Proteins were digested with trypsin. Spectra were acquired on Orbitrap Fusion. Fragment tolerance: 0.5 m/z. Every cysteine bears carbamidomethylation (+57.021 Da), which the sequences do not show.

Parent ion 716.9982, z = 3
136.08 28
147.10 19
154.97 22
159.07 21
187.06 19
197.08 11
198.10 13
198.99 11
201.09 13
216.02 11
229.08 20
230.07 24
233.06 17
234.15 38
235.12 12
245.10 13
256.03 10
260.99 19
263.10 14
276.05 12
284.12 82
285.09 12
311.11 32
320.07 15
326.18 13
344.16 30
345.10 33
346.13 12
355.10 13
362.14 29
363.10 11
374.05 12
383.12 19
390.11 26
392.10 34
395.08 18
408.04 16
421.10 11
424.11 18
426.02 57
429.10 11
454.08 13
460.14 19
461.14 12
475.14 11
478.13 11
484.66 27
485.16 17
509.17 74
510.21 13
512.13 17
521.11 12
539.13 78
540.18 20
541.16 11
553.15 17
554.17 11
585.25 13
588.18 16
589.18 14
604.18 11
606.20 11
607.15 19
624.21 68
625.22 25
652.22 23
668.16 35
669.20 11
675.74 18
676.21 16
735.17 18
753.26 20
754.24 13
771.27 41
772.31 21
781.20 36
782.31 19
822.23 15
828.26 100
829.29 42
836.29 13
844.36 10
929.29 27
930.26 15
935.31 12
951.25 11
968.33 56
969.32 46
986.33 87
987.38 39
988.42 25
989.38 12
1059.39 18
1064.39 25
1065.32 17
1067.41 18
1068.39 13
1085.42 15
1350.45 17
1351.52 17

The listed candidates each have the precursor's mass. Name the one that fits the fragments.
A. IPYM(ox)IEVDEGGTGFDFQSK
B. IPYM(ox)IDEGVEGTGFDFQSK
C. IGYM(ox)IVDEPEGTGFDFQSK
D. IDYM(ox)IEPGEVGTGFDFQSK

D = IDYM(ox)IEPGEVGTGFDFQSK.

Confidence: very high
Fragment matches: imm. Y 136.08 | y1 147.10 | a2 201.09 | y2-H2O 216.02 | b2 229.08 | y2 234.15 | y3-H2O 344.16 | y3-NH3 345.10 | y3 362.14 | y3 iso1 363.10 | b3-H2O 374.05 | b3 392.10 | y4 509.17 | y4 iso1 510.21 | b4-H2O 521.11 | b4 539.13 | b4 iso1 540.18 | y5-H2O 606.20 | y5-NH3 607.15 | y5 624.21 | y5 iso1 625.22 | b5 652.22 | y6-H2O or a6 753.26 | y6 771.27 | y6 iso1 772.31 | b6 781.20 | b6 iso1 782.31 | y7 828.26 | y7 iso1 829.29 | y8 929.29 | y8 iso1 930.26 | b8 935.31 | y9 986.33 | y9 iso1 987.38 | b9 1064.39 | b9 iso1 1065.32 | y10 1085.42